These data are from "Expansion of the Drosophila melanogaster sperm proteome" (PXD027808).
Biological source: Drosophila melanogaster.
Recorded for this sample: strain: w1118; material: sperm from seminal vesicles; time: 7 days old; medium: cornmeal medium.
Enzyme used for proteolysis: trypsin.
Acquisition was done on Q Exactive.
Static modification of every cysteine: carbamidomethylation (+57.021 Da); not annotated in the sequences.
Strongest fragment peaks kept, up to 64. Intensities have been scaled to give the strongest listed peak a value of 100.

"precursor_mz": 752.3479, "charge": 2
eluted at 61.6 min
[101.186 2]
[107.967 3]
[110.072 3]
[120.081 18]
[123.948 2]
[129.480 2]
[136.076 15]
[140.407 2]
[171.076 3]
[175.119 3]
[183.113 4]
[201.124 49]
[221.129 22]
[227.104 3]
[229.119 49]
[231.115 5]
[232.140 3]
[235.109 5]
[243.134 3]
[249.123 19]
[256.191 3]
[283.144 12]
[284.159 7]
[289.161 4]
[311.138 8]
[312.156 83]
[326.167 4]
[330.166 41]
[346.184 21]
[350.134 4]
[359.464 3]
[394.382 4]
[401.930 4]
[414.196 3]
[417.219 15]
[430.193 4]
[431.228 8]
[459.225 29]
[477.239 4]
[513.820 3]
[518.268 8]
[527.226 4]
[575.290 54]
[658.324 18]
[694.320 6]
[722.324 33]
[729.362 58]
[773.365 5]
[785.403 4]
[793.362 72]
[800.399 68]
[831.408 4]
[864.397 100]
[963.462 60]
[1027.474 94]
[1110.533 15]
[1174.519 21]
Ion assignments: 120.081 -> imm(F), 136.076 -> imm(Y), 175.119 -> y1, 201.124 -> a2, 221.129 -> internal TF-CO, 229.119 -> b2, 231.115 -> internal TF-H2O, 232.140 -> y2, 235.109 -> internal YA, 249.123 -> internal TF, 283.144 -> internal FY-CO, 289.161 -> y3, 311.138 -> internal FY, 312.156 -> b3-H2O, 330.166 -> b3, 346.184 -> y4, 417.219 -> y5, 459.225 -> b4-H2O, 477.239 -> b4, 518.268 -> y6, 575.290 -> y7, 658.324 -> y8-CH4SO, 722.324 -> y8, 729.362 -> y9-CH4SO, 793.362 -> y9, 800.399 -> y10-CH4SO, 864.397 -> y10, 963.462 -> y11-CH4SO, 1027.474 -> y11, 1110.533 -> y12-CH4SO, 1174.519 -> y12
Peptide: DLTFYAAM[Oxidation]GTAGGGR
Probability: 99%
Modifications: oxidation on M8
Molecular formula: C64H98N18O22S
Calculated monoisotopic mass: 1502.6824 Da
Mass error: -0.8 ppm
Share of listed intensity explained: 91%
Bonds covered: 13 of 14
Species: Drosophila melanogaster
Neutral mass: 1502.681 Da